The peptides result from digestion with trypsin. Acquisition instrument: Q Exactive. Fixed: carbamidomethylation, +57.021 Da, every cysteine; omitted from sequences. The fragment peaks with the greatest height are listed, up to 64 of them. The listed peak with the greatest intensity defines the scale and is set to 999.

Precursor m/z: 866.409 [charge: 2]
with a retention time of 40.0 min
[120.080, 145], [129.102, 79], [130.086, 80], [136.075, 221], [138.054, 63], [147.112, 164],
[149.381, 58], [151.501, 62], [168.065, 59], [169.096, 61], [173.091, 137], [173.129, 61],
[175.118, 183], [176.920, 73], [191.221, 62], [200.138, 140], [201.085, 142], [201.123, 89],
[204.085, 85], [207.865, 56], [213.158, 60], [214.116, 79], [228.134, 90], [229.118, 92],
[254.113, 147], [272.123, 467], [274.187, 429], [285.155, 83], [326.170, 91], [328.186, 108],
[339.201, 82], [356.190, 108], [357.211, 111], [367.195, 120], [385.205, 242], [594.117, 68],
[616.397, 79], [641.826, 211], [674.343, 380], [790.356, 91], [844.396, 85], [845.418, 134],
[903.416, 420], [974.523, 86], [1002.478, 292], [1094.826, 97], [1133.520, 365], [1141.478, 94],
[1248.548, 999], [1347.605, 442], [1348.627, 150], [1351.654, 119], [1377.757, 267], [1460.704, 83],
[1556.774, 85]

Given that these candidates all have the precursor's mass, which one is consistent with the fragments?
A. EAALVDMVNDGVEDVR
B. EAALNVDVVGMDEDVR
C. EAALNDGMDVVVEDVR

Select A (EAALVDMVNDGVEDVR). Matched fragment ions of the b and y series: 12 for A, 7 for B and 7 for C.

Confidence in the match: 90%
Peak identities: 175.118 [y1 +R], 274.187 [y2 +V], 674.343 [y6], 903.416 [y8 +ND], 1002.478 [y9 +V], 1133.520 [y10 +M], 1248.548 [y11 +D], 1347.605 [y12 +V], 1460.704 [y13 +L], 201.085 [b2 +EA], 272.123 [b3 +A], 385.205 [b4 +L], 254.113 [b3-H2O], 367.195 [b4-H2O], 173.091 [a2], 357.211 [a4], 201.123 [int VE-CO], 213.158 [int LV], 214.116 [int VN], 229.118 [int VE], 328.186 [int LVD]